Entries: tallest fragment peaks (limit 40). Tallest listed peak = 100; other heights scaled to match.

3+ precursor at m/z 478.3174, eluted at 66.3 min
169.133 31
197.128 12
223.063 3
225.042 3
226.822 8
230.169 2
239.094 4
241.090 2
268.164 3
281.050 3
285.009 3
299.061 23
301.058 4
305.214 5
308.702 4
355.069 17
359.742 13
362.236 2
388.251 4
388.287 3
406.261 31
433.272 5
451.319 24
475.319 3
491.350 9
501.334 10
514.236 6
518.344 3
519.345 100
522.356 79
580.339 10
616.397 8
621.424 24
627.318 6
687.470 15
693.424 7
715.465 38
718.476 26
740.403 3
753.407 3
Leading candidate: [TMTpro]-TIPVPVAK[TMTpro] (99%)
Monoisotopic mass: 1431.9310 Da | Precursor mass error: -0.5 ppm | Protein's organism: Bdellovibrio bacteriovorus | Precursor neutral mass: 1431.930 Da
Fragment annotation: 169.133 = PV-CO internal, 197.128 = PV internal, 268.164 = PVA internal, 305.214 = tag ion, 359.742 = y4++, 406.261 = b1+, 451.319 = y1+, 491.350 = a2+, 501.334 = b2-H2O+, 519.345 = b2+, 522.356 = y2+, 616.397 = b3+, 621.424 = y3+, 687.470 = a4+, 715.465 = b4+, 718.476 = y4+

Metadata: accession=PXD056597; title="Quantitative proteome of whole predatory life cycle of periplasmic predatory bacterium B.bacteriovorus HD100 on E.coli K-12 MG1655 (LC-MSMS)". The analysed material came from Bdellovibrio bacteriovorus HD100. Recorded for this sample: strain: HD100 and K-12 MG1655; material: cell pellet; genotype: wild type; medium: Ca/HEPES buffer. The digestion used trypsin. Measured on Orbitrap Fusion Lumos.